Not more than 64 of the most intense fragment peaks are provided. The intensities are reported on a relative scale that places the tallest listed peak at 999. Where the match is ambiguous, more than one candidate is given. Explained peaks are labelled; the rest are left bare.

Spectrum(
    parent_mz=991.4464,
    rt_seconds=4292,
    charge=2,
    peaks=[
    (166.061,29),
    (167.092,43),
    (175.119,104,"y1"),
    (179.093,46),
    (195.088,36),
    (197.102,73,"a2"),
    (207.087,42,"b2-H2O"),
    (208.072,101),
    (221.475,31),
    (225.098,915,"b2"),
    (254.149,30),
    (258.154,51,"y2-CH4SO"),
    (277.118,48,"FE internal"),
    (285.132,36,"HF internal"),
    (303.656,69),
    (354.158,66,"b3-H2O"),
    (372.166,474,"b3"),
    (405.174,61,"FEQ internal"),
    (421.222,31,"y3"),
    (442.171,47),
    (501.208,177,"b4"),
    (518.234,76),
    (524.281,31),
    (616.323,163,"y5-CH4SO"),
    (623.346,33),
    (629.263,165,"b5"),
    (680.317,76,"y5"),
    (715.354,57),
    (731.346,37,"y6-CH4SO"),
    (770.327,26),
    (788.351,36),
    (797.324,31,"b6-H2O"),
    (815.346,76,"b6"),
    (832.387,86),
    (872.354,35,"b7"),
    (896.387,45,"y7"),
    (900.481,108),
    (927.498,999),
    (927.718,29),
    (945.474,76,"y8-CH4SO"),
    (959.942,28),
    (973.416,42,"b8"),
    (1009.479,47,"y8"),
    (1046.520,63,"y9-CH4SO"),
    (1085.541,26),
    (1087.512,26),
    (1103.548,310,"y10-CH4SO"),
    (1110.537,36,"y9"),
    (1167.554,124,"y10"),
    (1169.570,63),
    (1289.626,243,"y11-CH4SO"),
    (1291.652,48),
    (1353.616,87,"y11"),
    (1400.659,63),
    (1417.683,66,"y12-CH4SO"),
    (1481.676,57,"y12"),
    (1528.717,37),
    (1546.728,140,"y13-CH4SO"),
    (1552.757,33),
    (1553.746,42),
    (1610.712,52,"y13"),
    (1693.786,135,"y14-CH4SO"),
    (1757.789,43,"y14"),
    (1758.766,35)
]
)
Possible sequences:
1. SHFEQWGTLTDC[Carbamidomethyl]VVM[Oxidation]R - 0.99
Modified residues: carbamidomethylation on C12 and oxidation on M15
Chemical formula: C85H128N24O27S2
Precursor mass error: -2.0 ppm
Matched intensity: 65%
Neutral mass: 1980.878 Da

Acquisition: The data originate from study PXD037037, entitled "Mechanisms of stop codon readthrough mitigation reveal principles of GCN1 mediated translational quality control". Species listed for the study: Caenorhabditis elegans and Homo sapiens. The sample was digested using trypsin. Peptides were fragmented with HCD and the spectra were recorded on Q Exactive HF.